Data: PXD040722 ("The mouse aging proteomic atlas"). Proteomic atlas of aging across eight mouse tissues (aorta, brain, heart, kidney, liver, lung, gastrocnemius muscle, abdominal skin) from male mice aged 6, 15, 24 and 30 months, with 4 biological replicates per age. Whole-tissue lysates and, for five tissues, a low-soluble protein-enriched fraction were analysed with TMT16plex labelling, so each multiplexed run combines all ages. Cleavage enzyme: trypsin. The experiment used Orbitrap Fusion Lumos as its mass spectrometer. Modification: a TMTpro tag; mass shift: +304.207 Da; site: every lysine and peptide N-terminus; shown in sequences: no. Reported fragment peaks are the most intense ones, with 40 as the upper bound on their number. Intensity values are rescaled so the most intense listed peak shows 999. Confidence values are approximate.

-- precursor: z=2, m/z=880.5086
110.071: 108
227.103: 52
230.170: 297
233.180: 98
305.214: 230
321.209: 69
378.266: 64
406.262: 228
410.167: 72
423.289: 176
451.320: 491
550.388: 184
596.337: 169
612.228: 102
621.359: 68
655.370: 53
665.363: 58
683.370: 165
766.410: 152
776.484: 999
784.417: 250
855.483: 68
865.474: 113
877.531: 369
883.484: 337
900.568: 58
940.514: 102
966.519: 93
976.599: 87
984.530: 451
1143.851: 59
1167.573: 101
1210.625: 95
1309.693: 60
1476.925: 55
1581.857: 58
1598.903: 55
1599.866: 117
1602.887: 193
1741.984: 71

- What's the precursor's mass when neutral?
  1759.003 Da. Working: subtract the proton mass 1.00728 from the m/z, then multiply by 2.

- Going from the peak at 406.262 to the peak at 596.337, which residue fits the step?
  The residue matching the gap of 190.075 is tryptophan (W) with oxidation to kynurenine, residue mass 190.074.

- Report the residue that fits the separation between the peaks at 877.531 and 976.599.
  It works out to 99.068, which fits valine (V) (residue mass 99.068).

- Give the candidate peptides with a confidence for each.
  TW(kyn)STVTPEVK, probability 90%

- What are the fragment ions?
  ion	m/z
int. PE	227.103
whole tag	305.214
a1	378.266
b1	406.262
y1	451.320
y2	550.388
b2	596.337
a3	655.370
b3-18	665.363
b3	683.370
b4-18	766.410
y4	776.484
b4	784.417
b5-18	865.474
y5	877.531
b5	883.484
b6-18	966.519
y6	976.599
b6	984.530
b8	1210.625
b9	1309.693

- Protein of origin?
  Titin (Ttn, A2ASS6), residues 20533 to 20542.